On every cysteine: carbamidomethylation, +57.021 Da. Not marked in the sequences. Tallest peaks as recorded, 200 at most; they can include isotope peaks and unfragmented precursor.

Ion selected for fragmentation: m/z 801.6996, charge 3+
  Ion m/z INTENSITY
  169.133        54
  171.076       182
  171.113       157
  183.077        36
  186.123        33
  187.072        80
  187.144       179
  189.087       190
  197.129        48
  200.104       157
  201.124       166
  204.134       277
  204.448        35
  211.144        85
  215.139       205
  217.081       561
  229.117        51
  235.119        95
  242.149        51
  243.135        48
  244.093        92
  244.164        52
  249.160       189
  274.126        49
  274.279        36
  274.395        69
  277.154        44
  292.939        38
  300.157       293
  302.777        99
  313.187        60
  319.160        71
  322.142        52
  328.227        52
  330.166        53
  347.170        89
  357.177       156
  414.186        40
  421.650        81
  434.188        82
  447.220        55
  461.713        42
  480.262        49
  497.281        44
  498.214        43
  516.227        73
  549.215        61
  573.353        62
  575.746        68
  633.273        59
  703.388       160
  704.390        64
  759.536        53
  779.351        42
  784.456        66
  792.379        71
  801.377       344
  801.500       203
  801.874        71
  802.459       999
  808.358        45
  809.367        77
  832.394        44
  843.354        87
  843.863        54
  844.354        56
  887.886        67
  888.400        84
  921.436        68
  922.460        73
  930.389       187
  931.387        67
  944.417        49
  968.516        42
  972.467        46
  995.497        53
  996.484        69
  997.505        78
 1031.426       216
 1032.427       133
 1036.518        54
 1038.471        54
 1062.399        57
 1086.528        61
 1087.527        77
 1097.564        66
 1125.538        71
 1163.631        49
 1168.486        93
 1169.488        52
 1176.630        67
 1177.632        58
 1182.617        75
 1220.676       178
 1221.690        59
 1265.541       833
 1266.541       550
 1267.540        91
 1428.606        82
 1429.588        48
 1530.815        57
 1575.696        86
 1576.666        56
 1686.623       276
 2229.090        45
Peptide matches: {"TDIGELAQFYPHTSFFDDDGK": 0.99}
Modifications: none
Monoisotopic mass: 2402.0703 Da
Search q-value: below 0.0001
From protein: Su(P) protein (mPges2, O77287)
Precursor neutral mass: 2402.077 Da
Peak identities: 186.123 (y2-H2O) | 189.087 (a2) | 204.134 (y2) | 217.081 (b2) | 300.157 (internal-IGE) | 313.187 (internal-LAQ) | 319.160 (y3) | 330.166 (b3) | 347.170 (internal-AQF) | 434.188 (y4) | 498.214 (b5-H2O) | 516.227 (b5) | 549.215 (y5) | 575.746 (y10-H2O(2+)) | 633.273 (y11(2+)) | 843.354 (y7) | 844.354 (y7+i) | 887.886 (y15(2+)) | 930.389 (y8) | 931.387 (y8+i) | 944.417 (y16(2+)) | 1031.426 (y9) | 1032.427 (y9+i) | 1168.486 (y10) | 1169.488 (y10+i) | 1265.541 (y11) | 1266.541 (y11+i) | 1267.540 (y11+2i) | 1428.606 (y12)

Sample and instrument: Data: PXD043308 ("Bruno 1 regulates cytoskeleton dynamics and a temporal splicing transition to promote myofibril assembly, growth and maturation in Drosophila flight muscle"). organism=Drosophila melanogaster. Recorded for this sample: material: flight muscle. Protease: trypsin. Mass spectrometer Q Exactive HF, fragmentation HCD.